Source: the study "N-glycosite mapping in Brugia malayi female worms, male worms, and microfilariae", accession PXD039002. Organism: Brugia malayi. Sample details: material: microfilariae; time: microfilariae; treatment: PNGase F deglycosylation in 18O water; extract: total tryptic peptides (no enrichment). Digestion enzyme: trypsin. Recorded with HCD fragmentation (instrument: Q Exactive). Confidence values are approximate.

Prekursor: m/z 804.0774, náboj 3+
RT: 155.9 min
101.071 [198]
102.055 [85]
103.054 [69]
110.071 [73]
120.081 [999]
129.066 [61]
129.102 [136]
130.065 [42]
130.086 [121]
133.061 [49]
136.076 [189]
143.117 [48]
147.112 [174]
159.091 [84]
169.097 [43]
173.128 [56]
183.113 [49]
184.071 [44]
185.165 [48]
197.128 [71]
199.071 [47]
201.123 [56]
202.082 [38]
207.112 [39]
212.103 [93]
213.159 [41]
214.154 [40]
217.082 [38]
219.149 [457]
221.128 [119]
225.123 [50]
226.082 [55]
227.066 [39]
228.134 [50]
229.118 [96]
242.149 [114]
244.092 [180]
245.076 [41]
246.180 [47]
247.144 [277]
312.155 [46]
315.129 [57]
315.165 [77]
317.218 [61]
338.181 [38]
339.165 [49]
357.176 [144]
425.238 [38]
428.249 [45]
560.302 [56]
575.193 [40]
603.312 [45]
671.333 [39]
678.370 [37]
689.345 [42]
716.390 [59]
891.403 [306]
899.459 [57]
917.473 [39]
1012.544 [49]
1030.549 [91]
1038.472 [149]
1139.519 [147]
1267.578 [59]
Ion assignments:
- 147.112: y1
- 246.180: y2
- 317.218: y3
- 560.302: y5
- 689.345: y6
- 891.403: y8
- 1038.472: y9
- 1139.519: y10
- 1267.578: y11
- 247.144: b2
- 603.312: b5
- 716.390: b6
- 917.473: b8
- 1030.549: b9
- 129.102: y1-18
- 130.086: y1-17
- 428.249: y4-18
- 671.333: y6-18
- 899.459: b8-18
- 1012.544: b9-18
- 219.149: a2
- 173.128: internal SL-28
- 183.113: internal SL-18
- 184.071: internal NS-18
- 185.165: internal VL-28
- 201.123: internal SL
- 202.082: internal NS
- 213.159: internal VL
- 214.154: internal QI-28
- 217.082: internal DE-28
- 227.066: internal DE-18
- 228.134: internal IN
- 229.118: internal LD
- 242.149: internal QI
- 244.092: internal DQ
- 245.076: internal DE
- 315.129: internal NEA
- 315.165: internal INS
- 357.176: internal LDQ
- 101.071: imm Q
- 102.055: imm E
- 120.081: imm F
Suggested sequence: FVLDQINSLLQTFSDENEAVK - near certain, 99%
PTMs: none | Formula: C107H168N26O37 | Mass error: +1.7 ppm | Share of listed intensity explained: 78% | Cleavages seen: 14 of 20 | Taxon: Brugia malayi | Measured neutral mass: 2409.210 Da | Order not fixed by the main ion series: F1-V2, L3-Q5, N7-S8, S14-D15, N17-E18